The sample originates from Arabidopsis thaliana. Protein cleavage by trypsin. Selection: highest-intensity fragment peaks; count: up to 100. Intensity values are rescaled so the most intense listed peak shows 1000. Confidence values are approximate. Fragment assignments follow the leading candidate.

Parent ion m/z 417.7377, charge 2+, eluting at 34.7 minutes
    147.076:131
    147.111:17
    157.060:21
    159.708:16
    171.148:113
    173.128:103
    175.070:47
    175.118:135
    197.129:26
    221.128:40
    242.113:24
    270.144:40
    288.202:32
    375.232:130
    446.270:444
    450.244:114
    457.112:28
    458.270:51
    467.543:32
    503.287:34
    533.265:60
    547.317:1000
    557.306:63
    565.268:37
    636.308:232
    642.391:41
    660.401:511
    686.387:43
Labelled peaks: 175.118 -> y1 +R; 288.202 -> y2 +L; 375.232 -> y3 +S; 446.270 -> y4 +A; 547.317 -> y5 +T; 660.401 -> y6 +L; 175.070 -> b2 +SS; 642.391 -> y6-H2O; 157.060 -> b2-H2O; 270.144 -> b3-H2O; 147.076 -> a2
Candidates, best first: {"SSLTASLR": "99%"}
Modifications: none
Elemental formula: C34H63N11O13
Calculated monoisotopic mass: 833.4607 Da
Precursor mass error: +0.2 ppm
Intensity explained: 71%
Bonds covered: 6 of 7
Measured neutral mass: 833.461 Da
Cleavage: one end was not made by the enzyme